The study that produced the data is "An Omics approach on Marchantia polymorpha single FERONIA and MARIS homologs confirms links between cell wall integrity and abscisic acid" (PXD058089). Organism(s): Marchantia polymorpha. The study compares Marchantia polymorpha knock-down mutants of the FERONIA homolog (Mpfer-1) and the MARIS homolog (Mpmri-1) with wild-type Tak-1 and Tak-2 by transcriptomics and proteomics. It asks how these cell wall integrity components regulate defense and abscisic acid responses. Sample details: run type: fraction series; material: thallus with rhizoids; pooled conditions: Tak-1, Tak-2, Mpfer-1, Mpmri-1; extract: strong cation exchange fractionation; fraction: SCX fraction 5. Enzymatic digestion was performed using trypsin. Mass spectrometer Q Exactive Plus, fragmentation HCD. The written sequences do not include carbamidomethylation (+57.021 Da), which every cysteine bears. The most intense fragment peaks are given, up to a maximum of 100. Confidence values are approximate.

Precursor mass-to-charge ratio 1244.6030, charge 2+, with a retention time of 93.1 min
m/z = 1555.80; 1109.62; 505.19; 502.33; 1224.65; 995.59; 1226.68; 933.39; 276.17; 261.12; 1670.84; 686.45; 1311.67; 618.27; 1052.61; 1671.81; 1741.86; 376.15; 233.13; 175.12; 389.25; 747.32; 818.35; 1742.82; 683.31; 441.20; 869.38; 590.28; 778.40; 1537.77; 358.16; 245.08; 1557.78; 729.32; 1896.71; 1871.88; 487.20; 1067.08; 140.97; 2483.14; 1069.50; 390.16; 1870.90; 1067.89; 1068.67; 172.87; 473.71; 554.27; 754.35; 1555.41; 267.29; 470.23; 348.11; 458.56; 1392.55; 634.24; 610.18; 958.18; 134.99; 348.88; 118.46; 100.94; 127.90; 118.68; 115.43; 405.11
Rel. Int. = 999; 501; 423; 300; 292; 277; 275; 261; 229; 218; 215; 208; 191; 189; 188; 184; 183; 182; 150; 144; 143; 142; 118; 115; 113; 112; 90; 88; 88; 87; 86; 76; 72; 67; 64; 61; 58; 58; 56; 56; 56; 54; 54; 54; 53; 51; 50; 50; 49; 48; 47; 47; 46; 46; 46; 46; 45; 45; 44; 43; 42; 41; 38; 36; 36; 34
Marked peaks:
mz,ion
175.12,y1 +R
276.17,y2 +T
389.25,y3 +L
502.33,y4 +L
686.45,y6 +AI
995.59,y9 +PPD
1052.61,y10 +G
1109.62,y11 +G
1224.65,y12 +N(deam)
1311.67,y13 +S
1555.80,y15 +PF
778.40,y15++
1670.84,y16 +D
1741.86,y17 +A
1870.90,y18 +E
261.12,b2 +M(ox)L
376.15,b3 +D
505.19,b4 +E
618.27,b5 +L
747.32,b6 +E
818.35,b7 +A
933.39,b8 +D
1537.77,y15-H2O
441.20,b4-CH4SO
729.32,b6-H2O
754.35,b7-CH4SO
869.38,b8-CH4SO
233.13,a2
590.28,a5
245.08,internal-DE
358.16,internal-LDE
487.20,internal-DELE
Suggested sequence: M(ox)LDELEADPFSN(deam)GGPPDAILLTR (confidence 99%)
Modified residues: oxidation on M1 and deamidation on N12 | Calculated mass: 2487.1839 Da | Cleavages seen: 17 of 22 | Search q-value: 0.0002 | Residues whose order the peaks leave open: M1-L2, P9-F10, P15-D17, A18-I19